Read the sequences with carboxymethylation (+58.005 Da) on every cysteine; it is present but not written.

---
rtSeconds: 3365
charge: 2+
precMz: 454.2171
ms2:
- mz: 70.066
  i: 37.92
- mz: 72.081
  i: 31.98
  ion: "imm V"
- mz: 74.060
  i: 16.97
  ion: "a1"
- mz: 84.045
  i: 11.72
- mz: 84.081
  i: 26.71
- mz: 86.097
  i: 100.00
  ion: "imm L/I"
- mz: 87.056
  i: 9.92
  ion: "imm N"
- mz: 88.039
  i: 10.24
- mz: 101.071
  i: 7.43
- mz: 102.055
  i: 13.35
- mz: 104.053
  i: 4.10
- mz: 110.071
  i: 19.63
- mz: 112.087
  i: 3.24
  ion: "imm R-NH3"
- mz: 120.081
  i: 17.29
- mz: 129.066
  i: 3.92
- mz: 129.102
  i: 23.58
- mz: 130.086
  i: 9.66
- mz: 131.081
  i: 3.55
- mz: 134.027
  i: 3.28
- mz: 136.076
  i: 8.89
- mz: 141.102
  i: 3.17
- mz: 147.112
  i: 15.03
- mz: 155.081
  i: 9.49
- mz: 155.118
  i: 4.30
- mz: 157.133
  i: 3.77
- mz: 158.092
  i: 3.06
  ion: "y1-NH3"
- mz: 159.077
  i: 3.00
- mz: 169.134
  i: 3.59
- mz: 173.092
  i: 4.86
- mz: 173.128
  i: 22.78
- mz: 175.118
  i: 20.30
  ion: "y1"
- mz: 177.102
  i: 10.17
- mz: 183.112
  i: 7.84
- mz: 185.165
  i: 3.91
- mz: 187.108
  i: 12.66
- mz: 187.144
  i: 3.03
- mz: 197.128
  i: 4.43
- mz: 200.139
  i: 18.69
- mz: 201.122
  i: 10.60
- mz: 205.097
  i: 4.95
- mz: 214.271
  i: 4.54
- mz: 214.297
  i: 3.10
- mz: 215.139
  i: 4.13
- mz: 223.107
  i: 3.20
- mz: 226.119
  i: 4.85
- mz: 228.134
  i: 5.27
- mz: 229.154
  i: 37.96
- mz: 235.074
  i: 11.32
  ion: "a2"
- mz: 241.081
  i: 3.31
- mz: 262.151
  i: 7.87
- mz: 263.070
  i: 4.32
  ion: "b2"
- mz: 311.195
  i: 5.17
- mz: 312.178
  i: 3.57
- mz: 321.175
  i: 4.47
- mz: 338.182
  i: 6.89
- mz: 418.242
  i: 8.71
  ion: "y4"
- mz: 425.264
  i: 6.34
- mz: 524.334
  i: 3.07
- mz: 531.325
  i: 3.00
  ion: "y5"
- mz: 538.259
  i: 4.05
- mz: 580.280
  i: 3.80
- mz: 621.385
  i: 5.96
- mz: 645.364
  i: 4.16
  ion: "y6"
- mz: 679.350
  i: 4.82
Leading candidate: TCNISVGR, probability 98%
Modified residues: only the fixed ones
Error: -3.6 ppm
Explained intensity: 32%
Backbone bonds with an ion: 4 of 7
Measured neutral mass: 906.420 Da
Order not fixed by the main ion series: T1-C2, S5-G7

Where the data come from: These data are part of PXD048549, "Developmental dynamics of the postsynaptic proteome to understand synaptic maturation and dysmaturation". Organisms in this study: Callithrix jacchus and Mus musculus. Sample conditions: health: normal; time: adult; extract: postsynaptic density fraction. The proteins had been digested by trypsin. Fragmentation by HCD; spectra measured on Q Exactive HF-X.